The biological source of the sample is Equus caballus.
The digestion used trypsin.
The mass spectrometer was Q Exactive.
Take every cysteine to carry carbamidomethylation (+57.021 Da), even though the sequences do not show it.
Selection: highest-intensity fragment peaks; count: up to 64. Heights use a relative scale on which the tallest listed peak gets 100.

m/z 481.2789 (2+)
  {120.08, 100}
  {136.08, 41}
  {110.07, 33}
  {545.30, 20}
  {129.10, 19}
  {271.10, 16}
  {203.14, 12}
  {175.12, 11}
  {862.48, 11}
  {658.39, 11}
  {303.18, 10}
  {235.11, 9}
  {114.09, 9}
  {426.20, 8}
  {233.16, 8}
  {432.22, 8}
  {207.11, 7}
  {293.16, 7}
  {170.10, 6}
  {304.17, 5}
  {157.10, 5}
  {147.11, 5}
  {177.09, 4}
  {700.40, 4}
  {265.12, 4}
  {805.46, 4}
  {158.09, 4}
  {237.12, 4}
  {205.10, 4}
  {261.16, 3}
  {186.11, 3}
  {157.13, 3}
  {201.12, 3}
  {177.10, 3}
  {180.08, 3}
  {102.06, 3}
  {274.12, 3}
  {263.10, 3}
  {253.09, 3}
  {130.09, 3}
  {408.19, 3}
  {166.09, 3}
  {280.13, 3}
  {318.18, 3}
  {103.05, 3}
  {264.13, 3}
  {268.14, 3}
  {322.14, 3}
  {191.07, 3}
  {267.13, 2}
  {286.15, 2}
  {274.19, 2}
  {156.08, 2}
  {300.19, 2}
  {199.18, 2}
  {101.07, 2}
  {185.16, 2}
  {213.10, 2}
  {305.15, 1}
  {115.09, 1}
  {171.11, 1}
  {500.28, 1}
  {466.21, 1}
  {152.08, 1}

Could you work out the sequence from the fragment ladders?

The neutral mass is 960.543 Da for the 2+ precursor at m/z 481.2789.

y ions in order from the C-terminus, measured from water plus a proton (19.018):
y1 175.12: +156.10 = R
y? 303.18: +128.06 = a gap (could be Q, or A + G, in either order)
y? 432.22: +129.04 = E
y? 545.30: +113.08 = L/I
y? 658.39: +113.09 = L/I
y? 805.46: +147.07 = F
y? 862.48: +57.02 = G
From the end of the y ladder to the whole peptide (MH+): 99.07 = V

Starting from a proton (1.007), the b series reads from the N-terminus:
b? 157.10: +156.09 = a gap (could be R, or G + V, in either order)
b? 304.17: +147.07 = F

Result: VGFLLE[gap 128.06]R, incomplete where a mass is shown. Each L may be isoleucine.

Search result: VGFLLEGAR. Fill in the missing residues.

GA accounts for the 128.06 gap (calc. 128.059).
Peptide mass: 960.539 Da (calculated).

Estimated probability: 99%
Ions assigned: 175.12 -> y1, 303.18 -> y3, 432.22 -> y4, 545.30 -> y5, 658.39 -> y6, 805.46 -> y7, 862.48 -> y8, 157.10 -> b2, 304.17 -> b3, 158.09 -> y1-NH3, 286.15 -> b3-H2O, 129.10 -> a2, 177.10 -> int. GF-CO, 205.10 -> int. GF, 233.16 -> int. FL-CO, 261.16 -> int. FL, 318.18 -> int. GFL, 102.06 -> imm(E), 120.08 -> imm(F)